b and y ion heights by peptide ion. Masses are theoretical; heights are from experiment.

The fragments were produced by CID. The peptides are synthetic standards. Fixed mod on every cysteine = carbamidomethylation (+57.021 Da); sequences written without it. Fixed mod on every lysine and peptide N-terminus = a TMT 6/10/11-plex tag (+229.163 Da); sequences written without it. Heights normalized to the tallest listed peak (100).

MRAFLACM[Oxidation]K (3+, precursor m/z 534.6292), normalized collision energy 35
188.642 5 y1^2
259.160 18 b2^2
294.678 9 b3^2
342.175 39 y3^2
361.211 5 b1
368.212 16 b4^2
376.276 82 y1
377.693 20 y4^2
424.754 36 b5^2
434.235 5 y5^2
460.273 100 b6^2
507.769 36 y6^2
517.312 9 b2
523.311 50 y2
540.288 50 b7^2
588.349 5 b3
613.806 30 b8^2
621.338 14 y8^2
683.342 55 y3
735.417 7 b4
754.379 27 y4
848.501 18 b5
867.463 2 y5
919.539 20 b6
1014.531 2 y6
1079.569 2 b7

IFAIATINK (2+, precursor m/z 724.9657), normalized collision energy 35
343.254 44 b1
376.276 16 y1
490.319 100 y2
561.360 78 b3
603.403 32 y3
674.444 79 b4
704.450 53 y4
745.481 43 b5
775.488 98 y5
846.529 26 b6
888.572 44 y6
959.613 54 b7
1073.656 12 b8
1106.677 79 y8

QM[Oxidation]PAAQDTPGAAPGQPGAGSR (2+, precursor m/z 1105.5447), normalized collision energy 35
358.229 6 b1
505.264 12 b2
544.284 24 y6
826.417 59 y9
897.454 12 y10
987.477 65 b7
1025.512 12 y12
1088.524 18 b8
1122.565 29 y13
1223.613 100 y14
1313.636 12 b11
1338.640 12 y15
1384.673 29 b12
1466.698 6 y16
1666.806 12 b15
1705.825 24 y19